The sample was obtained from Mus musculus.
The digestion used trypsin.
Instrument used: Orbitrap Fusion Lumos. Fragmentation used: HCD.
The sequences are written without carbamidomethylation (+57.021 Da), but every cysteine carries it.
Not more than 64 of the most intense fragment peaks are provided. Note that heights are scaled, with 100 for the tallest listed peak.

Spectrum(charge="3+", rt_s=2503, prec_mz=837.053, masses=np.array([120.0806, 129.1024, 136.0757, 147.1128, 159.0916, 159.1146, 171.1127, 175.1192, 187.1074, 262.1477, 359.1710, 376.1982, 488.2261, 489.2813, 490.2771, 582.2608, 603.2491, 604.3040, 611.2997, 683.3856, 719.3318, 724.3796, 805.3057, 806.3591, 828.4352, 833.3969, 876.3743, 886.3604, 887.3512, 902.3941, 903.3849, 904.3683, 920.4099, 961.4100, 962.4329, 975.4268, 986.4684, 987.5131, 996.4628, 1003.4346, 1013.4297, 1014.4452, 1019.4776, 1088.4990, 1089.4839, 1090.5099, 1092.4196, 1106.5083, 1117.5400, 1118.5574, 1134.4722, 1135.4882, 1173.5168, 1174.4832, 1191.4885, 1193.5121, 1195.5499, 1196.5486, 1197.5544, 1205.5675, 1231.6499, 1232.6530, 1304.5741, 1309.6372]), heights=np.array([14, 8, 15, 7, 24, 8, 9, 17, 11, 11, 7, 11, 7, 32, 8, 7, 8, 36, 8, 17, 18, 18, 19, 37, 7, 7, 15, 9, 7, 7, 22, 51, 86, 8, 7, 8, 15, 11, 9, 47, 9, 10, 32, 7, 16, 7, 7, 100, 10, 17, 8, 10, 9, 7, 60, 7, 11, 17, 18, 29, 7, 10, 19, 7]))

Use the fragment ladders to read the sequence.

The precursor ion (m/z 837.053, charge 3+) has a neutral mass of 2508.137 Da.

y series from the C-terminal end, starting value H2O + H+ (19.018):
y1 175.1192: +156.1014 = R
y2 262.1477: +87.0285 = S
y3 376.1982: +114.0505 = N
y4 489.2813: +113.0831 = L/I
y5 604.3040: +115.0227 = D
y6 719.3318: +115.0278 = D
y7 806.3591: +87.0273 = S
y8 920.4099: +114.0508 = N
y9 1019.4776: +99.0677 = V
y10 1106.5083: +87.0307 = S
y11 1205.5675: +99.0592 = V
From the final y ion to the whole peptide (MH+): 1303.58 = an unread stretch

b series, N-terminal residue first, counted from a proton (1.007):
b? 805.3057: +804.2984 = an unread stretch
b? 904.3683: +99.0626 = V
b? 1003.4346: +99.0663 = V
b? 1134.4722: +131.0376 = M
b? 1191.4885: +57.0163 = G
b? 1304.5741: +113.0856 = L/I

These singly charged ions give only part of the sequence: [gap 804.2984]VVMGLVSVNSDDLNSR. Read L as L or I.

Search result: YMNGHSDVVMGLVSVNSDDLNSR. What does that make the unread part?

804.2984: YMNGHSD, 804.286 by calculation
The whole peptide comes to 2508.137 Da, against 2508.137 measured.

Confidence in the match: very high, 99%
Ions assigned: Y immonium 136.0757, int VS-CO 159.1146, int GL 171.1127, y1 175.1192, int VS 187.1074, y2 262.1477, y3-NH3 359.1710, y3 376.1982, y4 489.2813, y5 604.3040, y6 719.3318, b7 805.3057, y7 806.3591, a8 876.3743, b8-H2O 886.3604, b8-NH3 887.3512, y8-H2O 902.3941, y8-NH3 903.3849, b8 904.3683, y8 920.4099, b9 1003.4346, y9 1019.4776, y10-H2O 1088.4990, y10-NH3 1089.4839, y10 1106.5083, b10 1134.4722, b11-NH3 1174.4832, b11 1191.4885, y11 1205.5675, b12 1304.5741